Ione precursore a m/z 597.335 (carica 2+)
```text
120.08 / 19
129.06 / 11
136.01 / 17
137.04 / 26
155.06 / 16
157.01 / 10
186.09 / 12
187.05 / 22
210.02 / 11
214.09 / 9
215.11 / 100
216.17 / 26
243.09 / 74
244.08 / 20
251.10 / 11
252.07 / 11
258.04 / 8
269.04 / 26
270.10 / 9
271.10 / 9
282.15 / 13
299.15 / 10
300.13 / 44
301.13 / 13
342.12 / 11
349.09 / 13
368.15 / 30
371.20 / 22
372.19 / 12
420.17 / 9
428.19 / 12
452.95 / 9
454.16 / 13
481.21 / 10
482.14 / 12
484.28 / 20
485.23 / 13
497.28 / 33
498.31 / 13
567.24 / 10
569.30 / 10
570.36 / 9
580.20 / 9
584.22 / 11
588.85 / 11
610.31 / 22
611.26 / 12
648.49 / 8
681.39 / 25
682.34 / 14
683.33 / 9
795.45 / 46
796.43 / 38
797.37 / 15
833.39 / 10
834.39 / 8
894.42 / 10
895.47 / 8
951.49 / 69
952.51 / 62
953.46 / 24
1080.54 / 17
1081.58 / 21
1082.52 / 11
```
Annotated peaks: 137.04 y1-H2O | 155.06 y1 | 215.11 a2 | 243.09 b2 | 251.10 y2-H2O | 269.04 y2 | 282.15 b3-H2O | 300.13 b3 | 368.15 y3 | 371.20 a4 | 497.28 y4 | 498.31 y4 13C | 567.24 b6-NH3 | 584.22 b6 | 610.31 y5 | 681.39 y6 | 682.34 y6 13C | 795.45 y7 | 894.42 y8 | 951.49 y9 | 1080.54 y10
Plausible peptides: {"IEGVNAIEVNK(+8)": "almost certain"}
Calculated monoisotopic mass: 1192.6543 Da; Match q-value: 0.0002; Protein: Alanine/arginine aminopeptidase (AAP1, P37898); Location: 60-70; Species: Saccharomyces cerevisiae; Neutral mass: 1192.655 Da

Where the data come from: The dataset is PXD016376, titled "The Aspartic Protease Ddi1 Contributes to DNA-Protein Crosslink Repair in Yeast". Species: Saccharomyces cerevisiae. The sample: material: chromatin fraction. Proteolysis: trypsin. Instrument: Orbitrap Fusion, HCD. Expect fragment mass errors of up to 0.5 m/z.